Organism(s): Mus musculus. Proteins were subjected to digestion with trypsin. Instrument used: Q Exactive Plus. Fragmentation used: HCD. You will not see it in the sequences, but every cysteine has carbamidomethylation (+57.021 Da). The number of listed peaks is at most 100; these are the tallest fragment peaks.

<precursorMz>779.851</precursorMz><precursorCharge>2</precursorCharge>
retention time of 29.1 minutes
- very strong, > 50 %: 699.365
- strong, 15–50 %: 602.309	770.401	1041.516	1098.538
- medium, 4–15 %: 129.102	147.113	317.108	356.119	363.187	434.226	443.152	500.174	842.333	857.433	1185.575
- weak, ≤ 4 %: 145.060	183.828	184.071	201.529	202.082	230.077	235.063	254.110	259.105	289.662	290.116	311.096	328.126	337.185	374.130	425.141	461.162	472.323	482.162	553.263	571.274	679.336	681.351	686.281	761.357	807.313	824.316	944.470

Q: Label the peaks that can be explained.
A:
* 129.102 = y1-H2O
* 145.060 = b2
* 147.113 = y1
* 184.071 = b3-H2O
* 202.082 = b3
* 230.077 = internal GGD
* 259.105 = b4
* 317.108 = internal SGGD
* 337.185 = internal APPA
* 356.119 = b5-H2O
* 363.187 = y3
* 374.130 = b5
* 434.226 = y4
* 443.152 = b6-H2O
* 461.162 = b6
* 500.174 = b7-H2O
* 553.263 = internal PPAASE
* 602.309 = y6
* 681.351 = y7-H2O
* 699.365 = y7
* 770.401 = y8
* 842.333 = b11-H2O
* 857.433 = y9
* 944.470 = y10
* 1041.516 = y11
* 1098.538 = y12
* 1185.575 = y13

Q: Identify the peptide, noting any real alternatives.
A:
  GSGGDSGPSSAPPAASEK (almost certain)

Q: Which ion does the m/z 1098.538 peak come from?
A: Peak m/z 1098.538 -> y12: the last 12 residues (GPSSAPPAASEK), charge 1+.

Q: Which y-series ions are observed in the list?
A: y1, y3, y4, y6, y7, y8, y9, y10, y11, y12 and y13.